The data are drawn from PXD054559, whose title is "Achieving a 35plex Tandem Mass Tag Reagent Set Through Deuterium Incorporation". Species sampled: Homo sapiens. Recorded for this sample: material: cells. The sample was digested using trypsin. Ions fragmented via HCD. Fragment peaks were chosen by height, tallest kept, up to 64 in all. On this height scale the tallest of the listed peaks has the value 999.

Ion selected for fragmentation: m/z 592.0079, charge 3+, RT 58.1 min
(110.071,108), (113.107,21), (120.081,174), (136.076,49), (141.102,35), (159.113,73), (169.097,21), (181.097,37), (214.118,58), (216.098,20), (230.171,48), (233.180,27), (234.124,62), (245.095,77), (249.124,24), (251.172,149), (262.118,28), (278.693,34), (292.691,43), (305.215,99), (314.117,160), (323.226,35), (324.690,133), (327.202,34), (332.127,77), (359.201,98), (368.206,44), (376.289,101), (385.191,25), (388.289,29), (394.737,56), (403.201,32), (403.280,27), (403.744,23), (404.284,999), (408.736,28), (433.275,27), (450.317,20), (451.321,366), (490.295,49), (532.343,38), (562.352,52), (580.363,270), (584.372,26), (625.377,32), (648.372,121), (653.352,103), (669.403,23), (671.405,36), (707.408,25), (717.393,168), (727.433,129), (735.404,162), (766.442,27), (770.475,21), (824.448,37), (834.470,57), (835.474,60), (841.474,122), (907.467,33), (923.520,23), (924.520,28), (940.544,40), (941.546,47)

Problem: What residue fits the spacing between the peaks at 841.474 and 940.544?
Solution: The residue mass of valine (V) is 99.068, which matches the gap of 99.070.

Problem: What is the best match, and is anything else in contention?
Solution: (+304.21)-VPM(+15.99)SVVNFEK(+304.21) - 98%

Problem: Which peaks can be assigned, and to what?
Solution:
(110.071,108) unknown, (113.107,21) unknown, (120.081,174) imm. F, (136.076,49) unknown, (141.102,35) unknown, (159.113,73) unknown, (169.097,21) unknown, (181.097,37) unknown, (214.118,58) VN internal, (216.098,20) unknown, (230.171,48) unknown, (233.180,27) unknown, (234.124,62) NF-CO internal, (245.095,77) PM(+15.99) internal, (249.124,24) unknown, (251.172,149) unknown, (262.118,28) NF internal, (278.693,34) unknown, (292.691,43) unknown, (305.215,99) cleaved tag, (314.117,160) PM(+15.99)S-H2O internal, (323.226,35) unknown, (324.690,133) unknown, (327.202,34) unknown, (332.127,77) PM(+15.99)S internal, (359.201,98) unknown, (368.206,44) unknown, (376.289,101) a1, (385.191,25) unknown, (388.289,29) unknown, (394.737,56) unknown, (403.201,32) unknown, (403.280,27) unknown, (403.744,23) unknown, (404.284,999) b1, (408.736,28) unknown, (433.275,27) unknown, (450.317,20) unknown, (451.321,366) y1, (490.295,49) unknown, (532.343,38) unknown, (562.352,52) y2-H2O, (580.363,270) y2, (584.372,26) b3-CH4SO, (625.377,32) unknown, (648.372,121) b3, (653.352,103) unknown, (669.403,23) unknown, (671.405,36) b4-CH4SO, (707.408,25) a4, (717.393,168) b4-H2O, (727.433,129) y3, (735.404,162) b4, (766.442,27) unknown, (770.475,21) b5-CH4SO, (824.448,37) y4-NH3, (834.470,57) b5, (835.474,60) b5 isotope, (841.474,122) y4, (907.467,33) unknown, (923.520,23) y5-NH3, (924.520,28) unknown, (940.544,40) y5, (941.546,47) y5 isotope

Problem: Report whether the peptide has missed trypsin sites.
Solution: None.

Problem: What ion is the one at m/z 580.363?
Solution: m/z 580.363 represents y2, namely the last 2 residues (EK), charge 1+.

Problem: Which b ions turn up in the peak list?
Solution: b1, b3, b4 and b5.